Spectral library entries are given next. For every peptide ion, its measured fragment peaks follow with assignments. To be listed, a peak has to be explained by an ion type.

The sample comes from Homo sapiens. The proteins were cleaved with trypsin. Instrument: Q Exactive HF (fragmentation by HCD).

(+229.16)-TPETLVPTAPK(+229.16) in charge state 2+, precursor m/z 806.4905
<peaks>
(199.108,567) [int. PT]
(227.103,1026) [int. PE]
(230.170,9652) [cleaved tag]
(303.223,3383) [a1+]
(310.140,781) [int. PET-H2O]
(328.150,1901) [int. PET]
(331.217,4806) [b1+]
(376.275,2851) [y1+]
(441.234,1103) [int. PETL]
(473.328,9999) [y2+]
(544.366,1754) [y3+]
(557.313,1306) [b3+]
(640.350,665) [b4-H2O+]
(645.413,665) [y4+]
(658.361,3523) [b4+]
(742.466,7712) [y5+]
(753.434,577) [b5-H2O+]
(771.445,4290) [b5+]
(841.536,1047) [y6+]
(842.516,689) [a6+]
(870.513,2783) [b6+]
</peaks>
Match confidence: 99%

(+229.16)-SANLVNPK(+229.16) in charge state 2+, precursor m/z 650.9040
<peaks>
(230.170,9704) [cleaved tag]
(289.207,1177) [a1+]
(317.202,2465) [b1+]
(360.244,1038) [a2+]
(376.276,3205) [y1+]
(388.240,1980) [b2+]
(473.329,9999) [y2+]
(474.288,1025) [a3+]
(502.282,6587) [b3+]
(569.362,549) [y3-H2O+]
(570.345,643) [y3-NH3+]
(587.372,5457) [y3+]
(615.367,6430) [b4+]
(642.390,626) [prec-NH3++]
(686.440,2213) [y4+]
(696.425,433) [b5-H2O+]
(714.435,3866) [b5+]
(799.524,369) [y5+]
(800.484,637) [a6+]
(828.478,3510) [b6+]
(913.567,331) [y6+]
</peaks>
Match confidence: 99%

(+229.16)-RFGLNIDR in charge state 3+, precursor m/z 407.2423
<peaks>
(112.087,1936) [immonium R-NH3]
(120.081,3147) [immonium F]
(158.093,2082) [y1-NH3+]
(175.119,9999) [y1+]
(193.639,1204) [b1++]
(200.139,1161) [int. LN-CO]
(228.134,995) [int. LN]
(230.170,6161) [cleaved tag]
(273.119,1404) [y2-NH3+]
(290.146,1888) [y2+]
(403.230,1565) [y3+]
(409.248,3725) [b5++]
(500.246,1857) [y4-NH3+]
(516.314,2571) [b2-NH3+]
(517.273,2910) [y4+]
(523.303,809) [b7++]
(573.335,6547) [b3-NH3+]
(686.420,1184) [b4-NH3+]
(687.379,969) [y6+]
(817.488,1100) [b5+]
(834.447,1291) [y7+]
</peaks>
Match confidence: 99%

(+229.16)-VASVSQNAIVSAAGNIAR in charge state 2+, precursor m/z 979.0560
<peaks>
(175.119,2179) [y1+]
(230.170,9999) [cleaved tag]
(301.244,3032) [a1+]
(329.238,4447) [b1+]
(400.276,2944) [b2+]
(401.177,599) [int. SQNA]
(459.313,1039) [a3+]
(469.297,921) [b3-H2O+]
(487.308,3855) [b3+]
(558.382,762) [a4+]
(568.366,738) [b4-H2O+]
(586.377,1735) [b4+]
(673.409,904) [b5+]
(759.410,1184) [y8+]
(801.467,663) [b6+]
(858.479,868) [y9+]
(915.511,1090) [b7+]
(971.566,636) [y10+]
(986.547,1854) [b8+]
(1042.598,749) [y11+]
(1099.631,745) [b9+]
(1156.643,751) [y12+]
(1284.703,593) [y13+]
(1285.703,656) [y13+ 13C]
(1371.733,1383) [y14+]
(1372.736,1548) [y14+ 13C]
(1628.874,1057) [y17+]
(1629.874,1545) [y17+ 13C]
</peaks>
Match confidence: 99%

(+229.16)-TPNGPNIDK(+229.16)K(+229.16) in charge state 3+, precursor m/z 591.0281
<peaks>
(230.170,9999) [cleaved tag]
(269.124,476) [int. PNG]
(303.223,2429) [a1+]
(331.218,2982) [b1+]
(367.270,1889) [y2++]
(376.276,2506) [y1+]
(586.874,608) [y6++]
(599.336,504) [b4+]
(615.385,863) [y7++]
(672.406,483) [y8++]
(720.932,1528) [y9++]
(733.534,725) [y2+]
(848.559,478) [y3+]
(1038.543,446) [b8+]
</peaks>
Match confidence: 99%